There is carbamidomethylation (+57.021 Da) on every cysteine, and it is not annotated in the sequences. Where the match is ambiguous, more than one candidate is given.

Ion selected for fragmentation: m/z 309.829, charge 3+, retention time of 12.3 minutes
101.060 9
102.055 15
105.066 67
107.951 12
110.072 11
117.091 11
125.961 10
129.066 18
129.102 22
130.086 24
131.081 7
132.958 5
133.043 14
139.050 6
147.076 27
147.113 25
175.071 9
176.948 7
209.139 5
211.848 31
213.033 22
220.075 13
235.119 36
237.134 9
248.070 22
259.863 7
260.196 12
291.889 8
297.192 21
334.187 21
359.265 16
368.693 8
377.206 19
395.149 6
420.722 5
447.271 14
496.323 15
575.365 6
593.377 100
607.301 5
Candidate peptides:
1) SSCPHVLK | firm, 99%
Modified residues: only the fixed ones
Calculated mass: 926.4644 Da
Matched intensity: 65%
Precursor neutral mass: 926.465 Da
Residues the ladder does not order: none
Ion assignments:
H immonium 110.07
y(1)-H2O 129.10
y(1)-NH3 130.09
C(cam) immonium 133.04
a(2) 147.08
y(1) 147.11
b(2) 175.07
int HV-CO 209.14
int SC-CO 220.08
int PH 235.12
int HV 237.13
int SC 248.07
y(2) 260.20
y(5)^2+ 297.19
int PHV 334.19
y(3) 359.27
y(6)-NH3^2+ 368.69
y(6)^2+ 377.21
int CPH 395.15
y(7)^2+ 420.72
int PHVL 447.27
y(4) 496.32
y(5) 593.38

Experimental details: Sample: Homo sapiens. The sample: strain: U2OS; material: cells; extract: SUMO-modified peptides enriched; method: Q Exactive HF, fractionated; fraction: fraction 3. The digestion used trypsin. The method of fragmentation was HCD.